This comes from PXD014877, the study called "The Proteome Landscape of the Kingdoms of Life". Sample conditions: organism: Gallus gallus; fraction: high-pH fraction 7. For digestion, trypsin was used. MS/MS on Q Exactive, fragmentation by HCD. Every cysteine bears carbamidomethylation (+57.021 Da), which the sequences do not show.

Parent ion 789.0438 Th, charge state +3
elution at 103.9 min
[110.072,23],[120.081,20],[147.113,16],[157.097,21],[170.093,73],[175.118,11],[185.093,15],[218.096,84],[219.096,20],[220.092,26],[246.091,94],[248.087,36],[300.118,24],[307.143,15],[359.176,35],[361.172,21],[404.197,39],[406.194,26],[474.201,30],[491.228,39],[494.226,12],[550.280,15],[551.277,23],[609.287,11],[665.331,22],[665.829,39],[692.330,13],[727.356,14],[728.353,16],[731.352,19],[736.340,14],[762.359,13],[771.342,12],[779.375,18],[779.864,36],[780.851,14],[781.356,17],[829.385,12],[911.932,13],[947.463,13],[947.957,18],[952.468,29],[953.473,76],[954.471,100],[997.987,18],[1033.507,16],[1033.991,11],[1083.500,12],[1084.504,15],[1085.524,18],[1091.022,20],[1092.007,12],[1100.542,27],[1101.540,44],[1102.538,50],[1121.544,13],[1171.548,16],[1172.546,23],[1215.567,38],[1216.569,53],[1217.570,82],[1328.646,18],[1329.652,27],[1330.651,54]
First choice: SPDATADIAHHQFTYAVMPHR (confidence 90%)
Calculated mass: 2364.1069 Da
Precursor mass error: +1.1 ppm
Intensity explained: 14%
Source protein: Alpha-mannosidase 2C1 (MAN2C1, A0A8V0ZHZ5)
Location: 891-911
Protein's organism: Gallus gallus
Residues the ladder does not order: S1-P2, D7-I8, H10-Q12, F13-H20
Assigned peaks:
m/z 110.07: immonium H
m/z 120.08: immonium F
m/z 157.10: a2
m/z 175.12: y1
m/z 185.09: b2
m/z 300.12: b3
m/z 762.36: y12++
m/z 771.34: b8
m/z 911.93: y15++
m/z 947.46: y16++
m/z 947.96: y16++ isotope
m/z 997.99: y17++
m/z 1033.51: y18++
m/z 1091.02: y19++
m/z 1121.54: y9